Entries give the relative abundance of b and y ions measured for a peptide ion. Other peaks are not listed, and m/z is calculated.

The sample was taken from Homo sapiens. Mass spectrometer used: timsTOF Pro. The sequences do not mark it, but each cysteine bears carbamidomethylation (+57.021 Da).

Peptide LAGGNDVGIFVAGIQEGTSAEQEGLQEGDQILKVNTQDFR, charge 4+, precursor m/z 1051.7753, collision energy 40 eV
981.0080=1.00 y17^2+
617.3511=0.68 y10^2+
684.3311=0.68 b8
1045.5293=0.44 y18^2+
1171.6106=0.41 b13
1114.5891=0.38 b12
1396.6703=0.38 y25^2+
1043.5520=0.27 b11
797.4152=0.25 b9
1284.6947=0.15 b14

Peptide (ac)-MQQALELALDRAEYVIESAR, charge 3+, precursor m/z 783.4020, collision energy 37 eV
867.9547=1.00 y15^2+
924.4967=0.86 y16^2+
746.8914=0.57 y13^2+
614.2966=0.50 b5
597.3173=0.46 y10^2+
654.8307=0.46 y11^2+
1024.0446=0.45 y18^2+
803.4334=0.35 y14^2+
960.0153=0.34 y17^2+
302.1169=0.27 b2
674.3832=0.22 y6
1037.5262=0.13 y9
966.4891=0.05 y8

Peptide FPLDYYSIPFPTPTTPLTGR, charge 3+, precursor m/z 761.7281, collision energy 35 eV
842.4730=1.00 y8
943.5208=0.59 y9
520.7904=0.57 y10^2+
358.2125=0.57 b3
1040.5735=0.56 y10
642.8510=0.50 y12^2+
421.7402=0.39 y8^2+
245.1284=0.35 b2
644.3726=0.33 y6
745.4203=0.30 y7
543.3250=0.27 y5
999.4822=0.21 b8
594.3246=0.19 y11^2+
1243.6034=0.14 b10
636.3028=0.14 b5
886.3981=0.10 b7

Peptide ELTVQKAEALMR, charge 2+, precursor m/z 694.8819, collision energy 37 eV
946.5139=1.00 y8
770.4407=0.62 b7
818.4553=0.47 y7
690.3604=0.42 y6
619.3232=0.17 y5
344.1816=0.10 b3

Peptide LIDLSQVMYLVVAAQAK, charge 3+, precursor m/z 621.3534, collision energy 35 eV
342.2024=1.00 b3
962.5670=0.65 y9
488.2827=0.63 y5
900.4859=0.62 b8
670.3770=0.61 b6
417.2456=0.54 y4
542.3184=0.52 b5
455.2864=0.49 b4
769.4454=0.49 b7
587.3511=0.43 y6
346.2085=0.39 y3
686.4196=0.38 y7
1063.5492=0.28 b9
799.5036=0.18 y8
1093.6074=0.07 y10
1320.7344=0.06 y12

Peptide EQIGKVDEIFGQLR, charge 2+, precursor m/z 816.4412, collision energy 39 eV
899.4469=1.00 b8
977.5051=0.76 y8
473.2831=0.74 y4
733.4355=0.71 y6
770.4043=0.58 b7
1076.5735=0.56 y9
1204.6685=0.54 y10
620.3515=0.54 y5
1012.5309=0.53 b9
556.3090=0.50 b5
1261.6899=0.46 y11
862.4781=0.44 y7

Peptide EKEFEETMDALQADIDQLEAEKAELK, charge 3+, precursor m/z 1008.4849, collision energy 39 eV
942.9993=1.00 y17^2+
1245.5995=0.94 y22^2+
717.4141=0.84 y6
1139.4562=0.73 b9
792.3410=0.64 b6
588.3715=0.61 y5
819.3536=0.47 b14^2+
1273.6635=0.47 y11
1053.9805=0.45 b18^2+
663.2985=0.42 b5
1116.5569=0.41 y20^2+
579.8219=0.37 y10^2+
1181.0781=0.37 y21^2+
1030.5779=0.36 y9
788.4512=0.08 y7

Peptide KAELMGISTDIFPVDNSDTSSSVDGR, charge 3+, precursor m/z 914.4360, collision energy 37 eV
702.3656=1.00 b13^2+
523.7630=0.86 b10^2+
620.2578=0.77 y12^2+
718.3184=0.72 y14^2+
580.3050=0.70 b11^2+
1159.6028=0.67 b11
1124.4814=0.56 y11
848.3947=0.50 y16^2+
347.1674=0.43 y3
743.4120=0.40 b7
533.2678=0.40 y5
1046.5187=0.39 b10
1239.5084=0.38 y12
707.3318=0.36 y7
1148.5361=0.36 b22^2+
808.3795=0.31 y8
1435.6295=0.23 y14
1306.6711=0.21 b12
620.2998=0.18 y6

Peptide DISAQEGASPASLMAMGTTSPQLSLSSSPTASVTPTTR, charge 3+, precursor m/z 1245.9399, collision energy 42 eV
772.3472=1.00 b8
958.9998=0.80 y19^2+
474.2671=0.70 y4
761.4152=0.69 y7
1009.5237=0.66 y20^2+
644.2886=0.63 b6
1189.5970=0.63 y24^2+
1291.6488=0.63 y13
1088.5582=0.61 y22^2+
674.3832=0.60 y6
1546.7655=0.60 y32^2+
1027.4691=0.54 b11
575.3148=0.49 y5
1030.5527=0.43 y10
1204.6168=0.38 y12
859.3792=0.26 b9
1491.7649=0.26 y15
1114.5011=0.14 b12
1227.5852=0.08 b13

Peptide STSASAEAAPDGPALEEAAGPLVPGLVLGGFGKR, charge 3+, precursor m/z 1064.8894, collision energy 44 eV
634.2679=1.00 b7
734.4308=0.88 y7
1100.6575=0.84 y11
776.3421=0.78 b9
550.8324=0.76 y11^2+
1380.2400=0.56 y29^2+
705.3050=0.52 b8
833.4992=0.48 y8
1344.7214=0.44 y28^2+
1209.1630=0.42 y25^2+
434.1881=0.40 b5
505.2253=0.39 b6
347.1561=0.38 b4
1244.6815=0.35 y26^2+
1423.7560=0.08 y30^2+

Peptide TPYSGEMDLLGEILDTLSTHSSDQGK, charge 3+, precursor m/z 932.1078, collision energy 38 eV
1080.5281=1.00 y20^2+
362.1711=0.82 b3
859.3904=0.70 y8
946.4225=0.68 y9
1174.5518=0.63 b22^2+
751.3783=0.57 y14^2+
1293.5668=0.48 b12
332.1928=0.43 y3
881.3345=0.40 b8
694.8362=0.37 y13^2+
1087.5198=0.35 b20^2+
621.2839=0.25 y6

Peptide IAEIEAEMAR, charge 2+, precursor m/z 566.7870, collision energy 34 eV
706.3188=1.00 y6
819.4029=0.52 y7
1019.4826=0.48 y9
577.2762=0.48 y5
314.1711=0.36 b3
948.4455=0.28 y8
556.2977=0.17 b5
506.2391=0.17 y4
377.1966=0.14 y3
427.2551=0.12 b4

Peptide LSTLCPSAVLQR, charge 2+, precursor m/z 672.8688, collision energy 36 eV
302.1711=1.00 b3
416.2616=0.94 y3
673.3992=0.92 y6
1144.6143=0.92 y10
930.4825=0.91 y8
515.3300=0.84 y4
770.4519=0.76 y7
575.2858=0.70 b5
415.2551=0.40 b4